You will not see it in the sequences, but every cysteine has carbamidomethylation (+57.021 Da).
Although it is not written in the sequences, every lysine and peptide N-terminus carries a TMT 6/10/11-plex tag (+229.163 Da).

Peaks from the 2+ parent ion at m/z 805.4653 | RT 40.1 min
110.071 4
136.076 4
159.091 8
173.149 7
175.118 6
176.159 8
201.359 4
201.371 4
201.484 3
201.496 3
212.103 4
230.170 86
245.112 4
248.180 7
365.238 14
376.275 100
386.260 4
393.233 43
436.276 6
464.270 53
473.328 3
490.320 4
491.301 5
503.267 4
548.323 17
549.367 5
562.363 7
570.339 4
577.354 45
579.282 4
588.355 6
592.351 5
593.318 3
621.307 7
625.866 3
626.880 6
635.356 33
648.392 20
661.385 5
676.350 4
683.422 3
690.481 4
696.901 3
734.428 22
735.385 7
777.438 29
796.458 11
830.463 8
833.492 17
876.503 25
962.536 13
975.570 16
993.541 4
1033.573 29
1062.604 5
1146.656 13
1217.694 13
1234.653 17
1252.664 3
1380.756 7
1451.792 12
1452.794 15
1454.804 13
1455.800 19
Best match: YAIAEVVSGDK
Chance of being right: 99%
Elemental formula: C67[13C]8H122N14[15N]2O22 | Bonds covered: 10 of 10
Ions assigned:
  376.275 y1
  491.301 y2
  548.323 y3
  635.356 y4
  734.428 y5
  833.492 y6
  962.536 y7
  1033.573 y8
  1146.656 y9
  1217.694 y10
  393.233 b1
  464.270 b2
  577.354 b3
  648.392 b4
  777.438 b5
  876.503 b6
  975.570 b7
  1062.604 b8
  1234.653 b10
  365.238 a1
  436.276 a2
  796.458 parent-H2O++
  136.076 Y immonium
  230.170 tag ion

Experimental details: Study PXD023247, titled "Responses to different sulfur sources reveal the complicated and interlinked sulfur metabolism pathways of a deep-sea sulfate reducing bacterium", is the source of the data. Material from Oceanidesulfovibrio marinus was analysed. The protease here was trypsin. Tandem mass spectra were obtained on Q Exactive Plus by means of HCD fragmentation.